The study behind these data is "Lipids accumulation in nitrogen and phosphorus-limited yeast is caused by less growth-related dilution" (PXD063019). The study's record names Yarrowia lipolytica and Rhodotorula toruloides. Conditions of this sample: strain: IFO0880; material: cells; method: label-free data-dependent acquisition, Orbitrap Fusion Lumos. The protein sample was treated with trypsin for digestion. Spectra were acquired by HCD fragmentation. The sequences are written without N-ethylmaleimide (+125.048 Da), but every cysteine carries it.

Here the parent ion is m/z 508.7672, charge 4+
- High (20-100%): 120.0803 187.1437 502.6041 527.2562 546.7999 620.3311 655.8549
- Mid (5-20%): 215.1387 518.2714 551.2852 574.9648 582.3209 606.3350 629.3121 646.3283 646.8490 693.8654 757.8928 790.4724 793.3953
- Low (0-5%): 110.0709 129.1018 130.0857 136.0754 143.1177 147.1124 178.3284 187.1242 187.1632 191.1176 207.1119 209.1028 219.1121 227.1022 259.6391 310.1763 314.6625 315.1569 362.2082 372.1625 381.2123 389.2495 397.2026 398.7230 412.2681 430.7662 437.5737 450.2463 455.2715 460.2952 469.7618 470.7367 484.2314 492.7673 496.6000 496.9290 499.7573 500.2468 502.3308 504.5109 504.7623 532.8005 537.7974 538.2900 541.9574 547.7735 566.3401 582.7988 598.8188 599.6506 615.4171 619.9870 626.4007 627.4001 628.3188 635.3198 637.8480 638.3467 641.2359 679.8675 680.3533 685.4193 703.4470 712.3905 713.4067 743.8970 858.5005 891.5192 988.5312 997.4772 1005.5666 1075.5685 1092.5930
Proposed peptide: RAPSDLRAAPGFFQHAYK, 99%
Molecular formula: C93H138N28O24 | Monoisotopic mass: 2031.0439 Da | Mass error: -2.1 ppm | Cleavages seen: 11 of 17 | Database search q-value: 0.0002 | Residues the ladder does not order: R1-D5, L6-R7
Fragment ions: 147.11 -> y_1, 310.18 -> y_2, 381.21 -> y_3, 518.27 -> y_4, 259.64 -> y_4++, 646.33 -> y_5, 793.40 -> y_6, 397.20 -> y_6++, 470.74 -> y_7++, 997.48 -> y_8, 547.77 -> y_9++, 502.60 -> y_13+++, 527.26 -> b_5, 398.72 -> b_7++, 469.76 -> b_9++, 1092.59 -> b_11, 546.80 -> b_11++, 620.33 -> b_12++, 693.87 -> b_13++, 757.89 -> b_14++, 551.29 -> b_15+++, 574.96 -> b_16+++, 629.31 -> b_17+++, 129.10 -> y_1-H2O, 130.09 -> y_1-NH3, 315.16 -> y_5-NH3++, 1075.57 -> b_11-NH3, 537.80 -> b_11-H2O++, 538.29 -> b_11-NH3++, 504.51 -> precursor-NH3++++, 209.10 -> int. HA, 412.27 -> int. LRAA, 484.23 -> int. FQHA, 110.07 -> imm H, 120.08 -> imm F, 136.08 -> imm Y, 504.76 -> precursor-NH3++++ isotope